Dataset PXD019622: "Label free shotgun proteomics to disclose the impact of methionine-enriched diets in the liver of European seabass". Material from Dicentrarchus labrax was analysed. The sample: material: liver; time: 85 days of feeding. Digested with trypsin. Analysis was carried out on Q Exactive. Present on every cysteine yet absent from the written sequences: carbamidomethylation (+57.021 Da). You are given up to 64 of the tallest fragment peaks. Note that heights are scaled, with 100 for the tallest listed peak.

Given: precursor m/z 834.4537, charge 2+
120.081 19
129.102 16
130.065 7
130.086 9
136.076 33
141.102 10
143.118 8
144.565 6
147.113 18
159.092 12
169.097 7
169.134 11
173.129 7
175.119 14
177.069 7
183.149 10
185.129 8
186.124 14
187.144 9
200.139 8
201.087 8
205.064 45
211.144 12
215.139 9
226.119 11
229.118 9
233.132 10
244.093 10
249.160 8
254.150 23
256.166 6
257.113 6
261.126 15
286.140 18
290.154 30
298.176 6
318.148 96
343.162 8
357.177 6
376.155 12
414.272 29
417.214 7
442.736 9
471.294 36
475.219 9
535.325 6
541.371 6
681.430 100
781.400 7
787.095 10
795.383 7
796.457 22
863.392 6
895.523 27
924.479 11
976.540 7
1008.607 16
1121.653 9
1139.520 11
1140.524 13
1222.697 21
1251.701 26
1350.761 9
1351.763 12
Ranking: {"M[+15.9949]GLVDQLVDPLGPGLK": "near certain, 99%"}
Monoisotopic mass: 1666.8964 Da
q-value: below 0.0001
Residues the ladder does not order: M1-G2, D5-Q6, P10-L11, P13-L15
Peaks accounted for:
y1 +K 147.113
y4 +PGL 414.272
y5 +G 471.294
y7 +PL 681.430
y8 +D 796.457
y9 +V 895.523
y10 +L 1008.607
y12 +DQ 1251.701
y13 +V 1350.761
b2 +M[+15.9949]G 205.064
b3 +L 318.148
b4 +V 417.214
y1-H2O 129.102
y1-NH3 130.086
b3-CH4SO 254.150
a2 177.069
a3 290.154
internal-PL-CO 183.149
internal-PL 211.144
internal-DQ 244.093
internal-VDQ 343.162
internal-DQL 357.177
internal-PLGPGL 535.325
y13+i 1351.763